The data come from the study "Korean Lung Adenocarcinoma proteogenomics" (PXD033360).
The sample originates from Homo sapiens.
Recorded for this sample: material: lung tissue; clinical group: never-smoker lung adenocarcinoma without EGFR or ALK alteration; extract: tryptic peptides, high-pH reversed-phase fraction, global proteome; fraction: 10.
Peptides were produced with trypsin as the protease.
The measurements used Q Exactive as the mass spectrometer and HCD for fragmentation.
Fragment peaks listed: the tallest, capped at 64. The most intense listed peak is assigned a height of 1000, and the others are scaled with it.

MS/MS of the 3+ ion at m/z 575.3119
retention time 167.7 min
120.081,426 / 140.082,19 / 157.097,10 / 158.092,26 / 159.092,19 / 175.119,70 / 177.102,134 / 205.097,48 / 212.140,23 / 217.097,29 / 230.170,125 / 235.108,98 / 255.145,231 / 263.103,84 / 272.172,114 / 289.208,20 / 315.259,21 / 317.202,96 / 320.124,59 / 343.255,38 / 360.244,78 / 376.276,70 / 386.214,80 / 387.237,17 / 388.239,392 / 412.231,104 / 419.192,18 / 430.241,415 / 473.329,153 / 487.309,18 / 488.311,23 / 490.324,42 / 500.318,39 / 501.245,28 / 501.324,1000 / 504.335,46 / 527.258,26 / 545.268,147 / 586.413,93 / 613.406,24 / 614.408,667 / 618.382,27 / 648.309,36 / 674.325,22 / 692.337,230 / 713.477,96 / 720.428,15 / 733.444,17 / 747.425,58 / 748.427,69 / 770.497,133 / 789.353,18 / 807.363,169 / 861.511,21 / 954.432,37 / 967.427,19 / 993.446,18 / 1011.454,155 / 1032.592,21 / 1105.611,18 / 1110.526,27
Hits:
- [+229.1629]-SALIVGFDFDGTPR, probability 99%
Mods: a TMT 6/10/11-plex tag on the N-terminus
Calculated monoisotopic mass: 1722.9144 Da
Precursor mass error: -0.3 ppm
Intensity explained: 87%
Bonds covered: 12 of 13
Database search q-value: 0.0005
Species: Homo sapiens
Precursor neutral mass: 1722.914 Da
Termini: one end was not made by the enzyme
Order not shown by the fragments: G11-T12
Peak assignments: 501.324 (b_3), 614.408 (b_4), 120.081 (imm(F)), 430.241 (y_4), 388.239 (b_2), 255.145 (y_2-NH3), 692.337 (y_6), 807.363 (y_7), 1011.454 (y_9), 473.329 (a_3), 545.268 (y_5), 177.102 (GF-CO internal), 770.497 (b_6), 230.170 (whole tag), 272.172 (y_2), 412.231 (y_4-H2O), 235.108 (FD-CO internal), 317.202 (b_1), 713.477 (b_5), 586.413 (a_4), 263.103 (FD internal), 360.244 (a_2), 175.119 (y_1), 320.124 (GFD internal), 205.097 (GF internal), 954.432 (y_8), 1110.526 (y_10), 158.092 (y_1-NH3), 527.258 (y_5-H2O), 674.325 (y_6-H2O), 1032.592 (b_8), 289.208 (a_1), 993.446 (y_9-H2O), 419.192 (VGFD internal), 789.353 (y_7-H2O), 157.097 (VG internal)